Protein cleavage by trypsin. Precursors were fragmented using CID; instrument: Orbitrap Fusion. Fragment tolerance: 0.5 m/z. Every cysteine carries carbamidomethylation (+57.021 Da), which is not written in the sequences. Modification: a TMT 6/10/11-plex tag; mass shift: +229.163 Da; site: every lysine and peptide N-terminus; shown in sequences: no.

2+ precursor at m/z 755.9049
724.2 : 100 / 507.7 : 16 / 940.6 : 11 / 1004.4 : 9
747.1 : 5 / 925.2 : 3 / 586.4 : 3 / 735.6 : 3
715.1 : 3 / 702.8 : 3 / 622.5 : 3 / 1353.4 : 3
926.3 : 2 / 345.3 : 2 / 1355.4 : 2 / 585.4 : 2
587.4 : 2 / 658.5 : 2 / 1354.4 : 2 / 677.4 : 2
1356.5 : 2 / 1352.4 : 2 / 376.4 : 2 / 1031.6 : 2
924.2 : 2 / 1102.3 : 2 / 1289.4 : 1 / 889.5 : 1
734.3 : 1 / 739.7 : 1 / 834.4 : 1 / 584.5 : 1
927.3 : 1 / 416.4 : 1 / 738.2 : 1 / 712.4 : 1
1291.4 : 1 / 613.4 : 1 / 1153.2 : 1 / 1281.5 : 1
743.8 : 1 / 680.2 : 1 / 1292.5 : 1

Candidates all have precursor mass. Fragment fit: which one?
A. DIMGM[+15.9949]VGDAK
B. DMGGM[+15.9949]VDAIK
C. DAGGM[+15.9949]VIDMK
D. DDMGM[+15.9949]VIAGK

C. In terms of matched b and y ions, the counts are 2 for A, 2 for B, 10 for C and 2 for D.

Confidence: very high
Assignments: 507.7 is y2 | 622.5 is y3 | 735.6 is y4 | 345.3 is b1 | 1004.4 is b8 | 747.1 is precursor-H2O^2